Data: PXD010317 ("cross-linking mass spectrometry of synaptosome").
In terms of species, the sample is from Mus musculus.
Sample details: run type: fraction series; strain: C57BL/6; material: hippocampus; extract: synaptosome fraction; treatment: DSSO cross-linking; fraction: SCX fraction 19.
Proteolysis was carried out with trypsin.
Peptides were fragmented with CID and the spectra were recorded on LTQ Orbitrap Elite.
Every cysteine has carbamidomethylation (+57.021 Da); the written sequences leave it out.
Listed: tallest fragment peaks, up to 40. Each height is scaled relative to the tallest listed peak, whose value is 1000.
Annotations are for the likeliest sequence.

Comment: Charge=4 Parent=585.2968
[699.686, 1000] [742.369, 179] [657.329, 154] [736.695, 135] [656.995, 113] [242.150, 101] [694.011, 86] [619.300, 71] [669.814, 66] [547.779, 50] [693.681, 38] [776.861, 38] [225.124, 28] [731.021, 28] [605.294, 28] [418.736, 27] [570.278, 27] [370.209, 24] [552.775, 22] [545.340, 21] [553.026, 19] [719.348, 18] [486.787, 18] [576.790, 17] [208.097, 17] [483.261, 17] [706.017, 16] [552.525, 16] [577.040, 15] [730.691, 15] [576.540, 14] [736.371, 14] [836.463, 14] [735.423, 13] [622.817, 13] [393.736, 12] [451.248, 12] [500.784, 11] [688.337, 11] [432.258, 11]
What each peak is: y3 +REK 432.258, y4 +I 545.340, y5 +W(kyn) 735.423, y6 +T 836.463, y6^2 418.736, y7^2 +E 483.261, y8^2 +E 547.779, y9^2 +D 605.294, y10^2 +E 669.814, y11^2 +V 719.348, y12^2 +D 776.861, y13^3 +R 570.278, y14^3 +F 619.300, y15^3 +L 656.995, y16^3 +Q 699.686, y17^3 +Q 742.369, b2 +LQ 242.150, b3 +Q 370.209, b6^2 +LFR 393.736, b7^2 +D 451.248, b8^2 +V 500.784, b10^2 +ED 622.817, b2-NH3 225.124, y15^3 M+1 657.329
Call: LQQLFRDVEDEETW(kyn)IREK, 90%
Chemical formula: C102H160N28O35 | Theoretical neutral mass: 2337.1601 Da | Matched intensity: 81% | Bond coverage: 15 of 17 | Organism: Mus musculus | Observed mass: 2337.158 Da | Order not shown by the fragments: R16-K18